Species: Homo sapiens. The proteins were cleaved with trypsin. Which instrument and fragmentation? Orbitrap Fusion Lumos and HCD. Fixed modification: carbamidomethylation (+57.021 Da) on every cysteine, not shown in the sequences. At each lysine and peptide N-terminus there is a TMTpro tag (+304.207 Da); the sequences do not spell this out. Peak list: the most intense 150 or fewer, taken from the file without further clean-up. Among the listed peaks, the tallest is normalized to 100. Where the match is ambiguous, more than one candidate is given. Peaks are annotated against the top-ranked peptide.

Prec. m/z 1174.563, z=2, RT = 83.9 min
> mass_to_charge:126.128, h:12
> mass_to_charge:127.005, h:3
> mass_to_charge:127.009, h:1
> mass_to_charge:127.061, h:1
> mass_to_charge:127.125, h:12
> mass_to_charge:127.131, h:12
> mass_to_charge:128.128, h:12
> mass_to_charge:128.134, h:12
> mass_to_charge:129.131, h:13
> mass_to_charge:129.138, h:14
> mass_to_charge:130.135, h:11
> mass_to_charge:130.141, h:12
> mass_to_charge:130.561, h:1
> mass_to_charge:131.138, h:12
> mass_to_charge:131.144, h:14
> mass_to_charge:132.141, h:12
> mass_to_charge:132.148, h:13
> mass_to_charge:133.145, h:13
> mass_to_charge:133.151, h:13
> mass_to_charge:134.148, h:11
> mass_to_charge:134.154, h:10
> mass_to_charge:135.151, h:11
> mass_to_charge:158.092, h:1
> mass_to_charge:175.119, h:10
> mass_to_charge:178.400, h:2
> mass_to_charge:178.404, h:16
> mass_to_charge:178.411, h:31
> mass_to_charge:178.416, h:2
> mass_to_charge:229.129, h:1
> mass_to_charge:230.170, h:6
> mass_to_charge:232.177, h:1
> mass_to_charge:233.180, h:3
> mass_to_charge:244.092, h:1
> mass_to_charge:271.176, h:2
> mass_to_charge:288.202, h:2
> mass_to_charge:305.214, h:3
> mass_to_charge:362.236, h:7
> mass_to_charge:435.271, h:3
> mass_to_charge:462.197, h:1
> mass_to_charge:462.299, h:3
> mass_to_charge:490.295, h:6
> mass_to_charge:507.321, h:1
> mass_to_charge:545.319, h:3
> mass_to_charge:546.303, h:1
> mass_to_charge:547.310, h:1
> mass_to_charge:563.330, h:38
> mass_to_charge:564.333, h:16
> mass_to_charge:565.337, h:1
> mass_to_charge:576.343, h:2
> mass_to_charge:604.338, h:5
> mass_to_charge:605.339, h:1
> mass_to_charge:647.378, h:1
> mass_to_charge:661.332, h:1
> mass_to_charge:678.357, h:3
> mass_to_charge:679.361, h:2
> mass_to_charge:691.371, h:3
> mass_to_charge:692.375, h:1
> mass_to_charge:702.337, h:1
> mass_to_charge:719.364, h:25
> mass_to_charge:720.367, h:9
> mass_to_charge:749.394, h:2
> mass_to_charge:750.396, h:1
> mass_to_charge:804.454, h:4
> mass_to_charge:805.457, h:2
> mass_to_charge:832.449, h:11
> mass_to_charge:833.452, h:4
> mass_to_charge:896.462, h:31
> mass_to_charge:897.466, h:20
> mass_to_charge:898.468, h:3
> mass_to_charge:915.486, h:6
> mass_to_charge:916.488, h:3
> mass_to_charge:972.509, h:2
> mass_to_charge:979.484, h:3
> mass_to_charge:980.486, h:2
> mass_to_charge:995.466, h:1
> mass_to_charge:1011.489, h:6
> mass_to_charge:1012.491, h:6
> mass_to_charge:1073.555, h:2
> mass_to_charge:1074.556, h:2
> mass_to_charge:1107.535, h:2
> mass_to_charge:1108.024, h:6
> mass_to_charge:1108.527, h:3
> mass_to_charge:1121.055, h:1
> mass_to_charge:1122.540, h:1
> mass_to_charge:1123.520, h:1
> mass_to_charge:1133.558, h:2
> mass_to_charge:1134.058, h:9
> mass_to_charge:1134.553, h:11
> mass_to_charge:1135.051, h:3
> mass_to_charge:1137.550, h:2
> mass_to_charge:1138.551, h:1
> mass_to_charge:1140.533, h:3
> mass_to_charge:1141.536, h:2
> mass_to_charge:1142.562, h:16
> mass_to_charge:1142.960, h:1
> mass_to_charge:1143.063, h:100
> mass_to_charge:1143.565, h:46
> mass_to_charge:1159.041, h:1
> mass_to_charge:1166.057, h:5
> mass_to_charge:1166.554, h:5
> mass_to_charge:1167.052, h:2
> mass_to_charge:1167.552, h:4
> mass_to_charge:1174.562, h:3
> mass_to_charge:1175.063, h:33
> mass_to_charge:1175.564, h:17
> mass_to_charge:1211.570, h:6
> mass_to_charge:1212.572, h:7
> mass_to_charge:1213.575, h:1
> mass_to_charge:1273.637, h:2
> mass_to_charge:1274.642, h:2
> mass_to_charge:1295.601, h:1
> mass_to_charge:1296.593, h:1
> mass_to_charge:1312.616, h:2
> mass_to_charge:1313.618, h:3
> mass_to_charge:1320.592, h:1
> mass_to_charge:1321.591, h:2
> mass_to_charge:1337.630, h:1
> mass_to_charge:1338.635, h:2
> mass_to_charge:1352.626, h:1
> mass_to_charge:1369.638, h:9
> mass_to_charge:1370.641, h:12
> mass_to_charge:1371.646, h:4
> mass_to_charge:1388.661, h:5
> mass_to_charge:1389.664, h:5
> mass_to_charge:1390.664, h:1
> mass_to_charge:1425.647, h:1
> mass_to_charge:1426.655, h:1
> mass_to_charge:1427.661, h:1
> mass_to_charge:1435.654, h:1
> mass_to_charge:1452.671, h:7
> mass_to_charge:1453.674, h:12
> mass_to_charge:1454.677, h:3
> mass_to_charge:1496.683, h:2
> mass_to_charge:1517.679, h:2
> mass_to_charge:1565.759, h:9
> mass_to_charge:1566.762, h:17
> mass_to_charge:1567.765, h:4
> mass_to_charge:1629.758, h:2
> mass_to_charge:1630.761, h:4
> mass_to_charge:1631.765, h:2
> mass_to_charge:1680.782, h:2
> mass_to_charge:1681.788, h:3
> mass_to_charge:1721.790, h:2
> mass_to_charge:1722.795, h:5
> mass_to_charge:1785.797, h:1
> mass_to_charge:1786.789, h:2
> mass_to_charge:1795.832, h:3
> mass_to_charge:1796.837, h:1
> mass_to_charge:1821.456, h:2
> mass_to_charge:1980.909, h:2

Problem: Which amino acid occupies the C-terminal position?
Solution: Arginine, i.e. R.

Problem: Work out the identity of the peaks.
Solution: 126.128 reporter, 127.125 reporter, 127.131 reporter, 128.128 reporter, 128.134 reporter, 129.131 reporter, 129.138 reporter, 130.135 reporter, 130.141 reporter, 131.138 reporter, 131.144 reporter, 132.141 reporter, 132.148 reporter, 133.145 reporter, 133.151 reporter, 134.148 reporter, 134.154 reporter, 135.151 reporter, 158.092 y1-NH3, 175.119 y1, 271.176 y2-NH3, 288.202 y2, 305.214 cleaved tag, 362.236 b1, 435.271 y3, 462.197 internal FADQ, 462.299 a2, 490.295 b2, 545.319 y4-H2O, 546.303 y4-NH3, 563.330 y4, 564.333 y4 13C, 565.337 y4 13C2, 576.343 a3, 604.338 b3, 605.339 b3 13C, 661.332 y5-NH3, 678.357 y5, 679.361 y5 13C, 691.371 a4, 692.375 a4 13C, 702.337 b4-NH3, 719.364 b4, 720.367 b4 13C, 749.394 y6, 750.396 y6 13C, 804.454 a5, 805.457 a5 13C, 832.449 b5, 833.452 b5 13C, 896.462 y7, 897.466 y7 13C, 898.468 y7 13C2, 915.486 b6-CH4SO, 916.488 b6-CH4SO 13C, 972.509 b7-CH4SO, 979.484 b6, 980.486 b6 13C, 1011.489 y8, 1012.491 y8 13C, 1073.555 b8-CH4SO, 1074.556 b8-CH4SO 13C, 1137.550 b8, 1138.551 b8 13C, 1140.533 y9, 1141.536 y9 13C, 1142.562 parent-CH4SO++, 1166.057 parent-NH3++, 1166.554 parent-NH3++ 13C, 1167.052 parent-NH3++ 13C2, 1167.552 parent-NH3++ 13C3, 1174.562 parent++, 1211.570 y10, 1212.572 y10 13C, 1213.575 y10 13C2, 1273.637 b10-CH4SO, 1274.642 b10-CH4SO 13C, 1295.601 y11-NH3, 1312.616 y11, 1337.630 b10, 1338.635 b10 13C, 1369.638 y12, 1370.641 y12 13C, 1371.646 y12 13C2, 1388.661 b11-CH4SO, 1389.664 b11-CH4SO 13C, 1390.664 b11-CH4SO 13C2, 1452.671 b11, 1565.759 y14-CH4SO, 1629.758 y14, 1680.782 y15-CH4SO, 1681.788 y15-CH4SO 13C, 1721.790 b14-CH4SO, 1785.797 b14, 1786.789 b14 13C

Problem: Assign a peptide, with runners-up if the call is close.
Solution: GQNDLM(ox)GTAEDFADQFLR
Match probability: 0.99

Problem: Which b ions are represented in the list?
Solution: b1, b2, b3, b4, b5, b6, b8, b10, b11 and b14.

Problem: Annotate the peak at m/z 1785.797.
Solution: m/z 1785.797: b14, the first 14 residues (GQNDLMGTAEDFAD), charge 1+.

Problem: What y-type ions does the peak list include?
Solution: y1, y2, y3, y4, y5, y6, y7, y8, y9, y10, y11, y12 and y14.